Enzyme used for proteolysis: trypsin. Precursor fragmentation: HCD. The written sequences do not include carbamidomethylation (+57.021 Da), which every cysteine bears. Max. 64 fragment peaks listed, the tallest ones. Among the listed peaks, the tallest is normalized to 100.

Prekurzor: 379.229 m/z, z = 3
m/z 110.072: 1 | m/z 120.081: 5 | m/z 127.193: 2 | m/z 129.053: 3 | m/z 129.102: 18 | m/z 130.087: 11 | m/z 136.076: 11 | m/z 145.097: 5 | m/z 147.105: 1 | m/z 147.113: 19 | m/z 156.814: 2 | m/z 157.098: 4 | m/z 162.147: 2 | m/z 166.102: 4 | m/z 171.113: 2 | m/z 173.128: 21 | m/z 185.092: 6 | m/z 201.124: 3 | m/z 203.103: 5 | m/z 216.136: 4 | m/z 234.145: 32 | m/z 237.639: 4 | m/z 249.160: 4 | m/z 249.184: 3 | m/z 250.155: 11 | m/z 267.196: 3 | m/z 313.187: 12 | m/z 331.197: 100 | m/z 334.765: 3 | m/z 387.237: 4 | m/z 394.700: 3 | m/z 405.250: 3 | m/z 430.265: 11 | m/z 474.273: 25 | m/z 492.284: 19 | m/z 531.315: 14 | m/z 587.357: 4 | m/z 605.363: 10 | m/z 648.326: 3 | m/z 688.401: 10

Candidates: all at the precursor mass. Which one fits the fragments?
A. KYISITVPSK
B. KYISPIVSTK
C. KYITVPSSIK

Choice A, KYISITVPSK.

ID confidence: almost certain, 99%
Assignments: y1 147.113; y2 234.145; y3 331.197; y3++ 166.102; y4 430.265; y5 531.315; b3 405.250; b4 492.284; b5 605.363; y1-H2O 129.102; y1-NH3 130.087; y2-H2O 216.136; y3-H2O 313.187; y3-H2O++ 157.098; b3-H2O 387.237; b4-H2O 474.273; b4-H2O++ 237.639; b5-H2O 587.357; b6-H2O 688.401; internal IS-CO 173.128; internal PS 185.092; internal IS 201.124; imm Y 136.076